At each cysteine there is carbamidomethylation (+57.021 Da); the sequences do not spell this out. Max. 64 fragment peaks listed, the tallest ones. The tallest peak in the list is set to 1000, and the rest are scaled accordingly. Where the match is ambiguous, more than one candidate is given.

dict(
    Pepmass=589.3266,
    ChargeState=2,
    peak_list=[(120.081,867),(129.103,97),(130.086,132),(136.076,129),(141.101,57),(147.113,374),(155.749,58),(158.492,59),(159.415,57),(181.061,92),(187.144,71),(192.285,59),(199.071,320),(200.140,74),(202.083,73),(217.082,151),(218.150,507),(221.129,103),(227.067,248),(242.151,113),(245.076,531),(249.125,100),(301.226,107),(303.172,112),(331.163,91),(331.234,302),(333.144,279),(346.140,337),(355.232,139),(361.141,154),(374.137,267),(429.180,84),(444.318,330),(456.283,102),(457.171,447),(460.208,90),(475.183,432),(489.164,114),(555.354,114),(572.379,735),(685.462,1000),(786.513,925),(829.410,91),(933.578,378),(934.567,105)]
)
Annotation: y1 = 147.11 | y2 = 218.15 | y3 = 331.23 | y4 = 444.32 | y5 = 572.38 | y6 = 685.46 | y7 = 786.51 | y8 = 933.58 | b2 = 245.08 | y1-H2O = 129.10 | y1-NH3 = 130.09 | y2-H2O = 200.14 | y5-NH3 = 555.35 | b2-H2O = 227.07 | b3-H2O = 374.14 | b4-H2O = 475.18 | b7-H2O = 829.41 | a2 = 217.08 | internal-FT-CO = 221.13 | internal-LQ = 242.15 | internal-FT = 249.13 | internal-LQL = 355.23 | internal-TLQL = 456.28 | imm F = 120.08
Interpretation: EDFTLQLLAK
Confidence in the match: near certain, 99%
Calculated monoisotopic mass: 1176.6390 Da; Precursor error: -0.3 ppm; Intensity explained: 74%; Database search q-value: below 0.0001; Measured neutral mass: 1176.639 Da

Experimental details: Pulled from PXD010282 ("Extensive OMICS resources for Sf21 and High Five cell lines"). The study's record names Spodoptera frugiperda and Trichoplusia ni. Sample conditions: strain: High Five; material: cells; extract: tryptic peptides, high pH reversed-phase prefractionated; method: MaxQuant Andromeda peak list, HCD FTMS. Peptides were generated by digestion with trypsin. Note that fragments of known charge are reported as if singly charged.